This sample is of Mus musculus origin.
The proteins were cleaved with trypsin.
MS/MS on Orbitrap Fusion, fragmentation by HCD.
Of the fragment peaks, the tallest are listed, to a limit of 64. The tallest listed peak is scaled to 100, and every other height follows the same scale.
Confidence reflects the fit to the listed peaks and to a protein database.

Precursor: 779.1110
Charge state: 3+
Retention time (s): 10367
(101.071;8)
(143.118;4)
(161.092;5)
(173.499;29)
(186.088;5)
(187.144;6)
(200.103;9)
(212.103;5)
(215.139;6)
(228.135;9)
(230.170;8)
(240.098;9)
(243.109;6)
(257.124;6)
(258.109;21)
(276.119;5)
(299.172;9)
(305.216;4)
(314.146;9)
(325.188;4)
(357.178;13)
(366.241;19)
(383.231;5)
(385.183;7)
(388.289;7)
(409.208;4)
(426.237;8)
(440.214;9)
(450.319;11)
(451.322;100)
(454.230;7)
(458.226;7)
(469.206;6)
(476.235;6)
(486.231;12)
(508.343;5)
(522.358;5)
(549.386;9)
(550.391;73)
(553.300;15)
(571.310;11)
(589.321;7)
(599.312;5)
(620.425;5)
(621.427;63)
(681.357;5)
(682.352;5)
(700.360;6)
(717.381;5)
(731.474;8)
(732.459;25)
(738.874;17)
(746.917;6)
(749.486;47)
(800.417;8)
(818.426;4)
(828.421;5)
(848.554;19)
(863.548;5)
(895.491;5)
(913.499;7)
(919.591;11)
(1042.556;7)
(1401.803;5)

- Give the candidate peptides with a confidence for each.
  1. TSSVTLQTITAQNAAVQAVK[TMTpro], very strong

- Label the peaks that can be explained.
  * 101.071 = immonium Q
* 161.092 = a2
* 186.088 = int NA
* 187.144 = int TL-CO
* 200.103 = int AQ
* 215.139 = int TL
* 228.135 = int VQ
* 243.109 = int QN
* 257.124 = int NAA
* 258.109 = b3-H2O
* 276.119 = b3
* 299.172 = int AVQ
* 305.216 = whole tag
* 314.146 = int AQN
* 357.178 = b4-H2O
* 385.183 = int AQNA
* 451.322 = y1
* 458.226 = b5-H2O
* 476.235 = b5
* 550.391 = y2
* 571.310 = b6-H2O
* 589.321 = b6
* 621.427 = y3
* 700.360 = b7-NH3
* 717.381 = b7
* 731.474 = y4-H2O
* 732.459 = y4-NH3
* 749.486 = y4
* 800.417 = b8-H2O
* 818.426 = b8
* 848.554 = y5
* 913.499 = b9-H2O
* 919.591 = y6